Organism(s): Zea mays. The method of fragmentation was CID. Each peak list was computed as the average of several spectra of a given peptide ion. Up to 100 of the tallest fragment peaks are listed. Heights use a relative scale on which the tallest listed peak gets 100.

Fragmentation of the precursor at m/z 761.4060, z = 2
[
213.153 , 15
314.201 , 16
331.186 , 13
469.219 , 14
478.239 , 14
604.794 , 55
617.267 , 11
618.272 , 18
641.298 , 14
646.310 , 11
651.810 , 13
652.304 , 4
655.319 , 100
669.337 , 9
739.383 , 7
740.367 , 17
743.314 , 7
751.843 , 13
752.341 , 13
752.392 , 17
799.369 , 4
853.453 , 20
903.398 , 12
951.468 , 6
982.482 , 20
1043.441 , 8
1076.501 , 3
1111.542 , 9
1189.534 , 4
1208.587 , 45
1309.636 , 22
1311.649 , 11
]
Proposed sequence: VITPEEIVYTTEK
Certainty: very strong, 99%
Modifications: none
Explained intensity: 73%
Backbone bonds with an ion: 8 of 12
Order not fixed by the main ion series: V1-I2, T10-K13
Assignments:
y4 478.239
y5 641.298
y6 740.367
y7 853.453
y8 982.482
y9 1111.542
y10 1208.587
y10 2+ 604.794
y11 1309.636
y11 2+ 655.319
b2 213.153
b3 314.201
b6 669.337
y11-H2O 2+ 646.310
parent-H2O 2+ 752.392
PEEI internal 469.219